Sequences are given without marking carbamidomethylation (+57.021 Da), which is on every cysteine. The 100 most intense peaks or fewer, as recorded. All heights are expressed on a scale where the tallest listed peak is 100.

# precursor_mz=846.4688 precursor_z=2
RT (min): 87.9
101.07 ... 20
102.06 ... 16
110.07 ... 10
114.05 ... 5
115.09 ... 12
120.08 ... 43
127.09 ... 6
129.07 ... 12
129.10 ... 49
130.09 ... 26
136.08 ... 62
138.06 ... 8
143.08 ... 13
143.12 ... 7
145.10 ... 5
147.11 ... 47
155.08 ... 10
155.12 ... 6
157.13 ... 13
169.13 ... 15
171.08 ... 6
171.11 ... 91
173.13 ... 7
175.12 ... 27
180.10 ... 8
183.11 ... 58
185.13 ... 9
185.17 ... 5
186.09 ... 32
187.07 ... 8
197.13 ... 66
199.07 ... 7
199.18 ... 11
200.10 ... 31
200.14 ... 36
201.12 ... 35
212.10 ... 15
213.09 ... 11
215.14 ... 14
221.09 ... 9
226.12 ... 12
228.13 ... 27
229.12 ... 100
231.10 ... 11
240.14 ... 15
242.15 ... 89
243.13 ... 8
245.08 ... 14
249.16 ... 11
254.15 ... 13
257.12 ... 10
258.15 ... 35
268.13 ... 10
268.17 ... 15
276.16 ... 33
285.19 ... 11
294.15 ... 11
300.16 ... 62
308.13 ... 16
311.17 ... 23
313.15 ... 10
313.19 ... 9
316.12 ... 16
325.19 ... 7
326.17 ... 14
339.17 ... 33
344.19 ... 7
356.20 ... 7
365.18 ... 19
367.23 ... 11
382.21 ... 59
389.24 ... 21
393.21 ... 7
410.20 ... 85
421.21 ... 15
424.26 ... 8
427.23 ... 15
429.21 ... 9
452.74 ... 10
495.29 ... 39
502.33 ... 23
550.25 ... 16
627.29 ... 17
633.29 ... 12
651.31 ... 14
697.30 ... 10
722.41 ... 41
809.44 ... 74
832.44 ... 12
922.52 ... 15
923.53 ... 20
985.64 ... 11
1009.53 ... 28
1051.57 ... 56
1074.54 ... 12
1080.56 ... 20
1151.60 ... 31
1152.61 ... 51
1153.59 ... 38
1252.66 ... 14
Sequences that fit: {"IGAANLTELSGYLLEK": "firm, 99%"}
Mods: none; Molecular formula: C76H126N18O25; Monoisotopic mass: 1690.9142 Da; Intensity explained: 41%; Bond coverage: 13 of 15; From protein: Tetratricopeptide repeat protein (HMPREF9195_01584, A0AA87NQ19); Protein positions: 842-857; Order not shown by the fragments: I1-G2, G11-Y12
Fragment assignments: y1 at 147.11, y2 at 276.16, y3 at 389.24, y4 at 502.33, y6 at 722.41, y7 at 809.44, y8 at 922.52, y9 at 1051.57, y10 at 1152.61, b2 at 171.11, b3 at 242.15, b4 at 313.19, b5 at 427.23, y1-18 at 129.10, y1-17 at 130.09, y2-18 at 258.15, b5-17 at 410.20, b11-18 at 1009.53, a2 at 143.12, a4 at 285.19, int. GAA at 200.10, int. AAN at 257.12, int. SGY at 308.13, int. LSGY at 421.21, Imm-E at 102.06, Imm-Y at 136.08

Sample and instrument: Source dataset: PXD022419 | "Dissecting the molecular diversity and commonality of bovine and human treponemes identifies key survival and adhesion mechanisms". Conditions of this sample: organism: Treponema sp. T19; material: cell pellet. The protein sample was treated with trypsin for digestion. The experiment used Q Exactive as its mass spectrometer.